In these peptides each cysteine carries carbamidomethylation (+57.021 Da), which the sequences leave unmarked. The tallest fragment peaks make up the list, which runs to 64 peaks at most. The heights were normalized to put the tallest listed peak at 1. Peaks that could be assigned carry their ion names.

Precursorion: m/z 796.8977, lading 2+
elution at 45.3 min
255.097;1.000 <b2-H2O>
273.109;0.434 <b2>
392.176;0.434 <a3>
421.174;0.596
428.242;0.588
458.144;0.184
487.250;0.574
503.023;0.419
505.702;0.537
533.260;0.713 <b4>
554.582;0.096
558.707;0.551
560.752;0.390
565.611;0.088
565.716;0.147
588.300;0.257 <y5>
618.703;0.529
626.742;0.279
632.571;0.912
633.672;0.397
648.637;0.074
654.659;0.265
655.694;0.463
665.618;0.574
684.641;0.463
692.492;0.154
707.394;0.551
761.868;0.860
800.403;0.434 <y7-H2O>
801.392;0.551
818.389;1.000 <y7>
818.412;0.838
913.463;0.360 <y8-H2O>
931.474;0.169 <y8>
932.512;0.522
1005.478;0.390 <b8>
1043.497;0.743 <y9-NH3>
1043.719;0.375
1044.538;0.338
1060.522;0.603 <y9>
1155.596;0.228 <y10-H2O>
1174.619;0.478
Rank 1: [+42.0106]-TEFLELETQDAVR, probability 90%
Error: +4.9 ppm
Measured neutral mass: 1591.781 Da
Residues whose order the peaks leave open: T1-E2, F3-L4, E7-T8, Q9-R13

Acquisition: The sample was prepared from Nicotiana benthamiana. Sample details: material: leaf; treatment: TurboID-EYFP-p14 (bait); extract: streptavidin enrichment of biotinylated proteins; dose: 200 µM biotin; time: 40 h post-infiltration plus 6 h biotin; method: timsTOF Pro 2, DDA. The enzyme used for digestion was trypsin.